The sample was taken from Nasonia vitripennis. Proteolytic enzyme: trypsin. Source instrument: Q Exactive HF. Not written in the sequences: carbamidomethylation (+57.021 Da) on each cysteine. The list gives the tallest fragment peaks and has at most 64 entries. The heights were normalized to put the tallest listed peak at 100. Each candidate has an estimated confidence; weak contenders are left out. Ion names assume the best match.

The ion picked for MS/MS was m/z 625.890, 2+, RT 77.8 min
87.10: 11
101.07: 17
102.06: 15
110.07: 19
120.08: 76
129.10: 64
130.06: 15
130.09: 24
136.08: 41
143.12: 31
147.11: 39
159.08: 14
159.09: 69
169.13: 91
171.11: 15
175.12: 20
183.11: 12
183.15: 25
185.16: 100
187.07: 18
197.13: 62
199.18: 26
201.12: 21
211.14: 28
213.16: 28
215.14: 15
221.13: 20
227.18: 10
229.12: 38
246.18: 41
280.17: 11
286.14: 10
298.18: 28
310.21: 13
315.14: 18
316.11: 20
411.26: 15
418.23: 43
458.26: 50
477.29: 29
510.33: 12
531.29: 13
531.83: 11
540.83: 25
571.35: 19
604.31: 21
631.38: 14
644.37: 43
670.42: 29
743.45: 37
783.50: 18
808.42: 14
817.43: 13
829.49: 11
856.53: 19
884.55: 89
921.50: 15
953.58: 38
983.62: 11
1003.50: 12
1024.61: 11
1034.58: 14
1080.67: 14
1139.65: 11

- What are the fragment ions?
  {"y(8)": 884.55, "y(1)-H2O": 129.10, "y(4)": 458.26, "y(2)": 246.18, "y(1)": 147.11, "a(2)": 143.12, "y(6)": 670.42, "internal PVT": 298.18, "y(10)++": 540.83, "y(1)-NH3": 130.09, "y(5)": 571.35, "y(7)": 783.50, "internal PVTL": 411.26, "b(2)": 171.11, "y(10)": 1080.67, "internal VLP": 310.21, "internal PVT-H2O": 280.17, "y(10)-H2O++": 531.83, "y(9)": 983.62}

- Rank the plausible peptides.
  AVPVTLVLPDVK
Match confidence: 99%
Apparently also in the isolation window: IDAPLVLDQLR/2 at m/z 626.87, with y(1) 175.12, b(2) 229.12, y(5) 644.37, y(6) 743.45, y(8) 953.58, y(9) 1024.61, y(10) 1139.65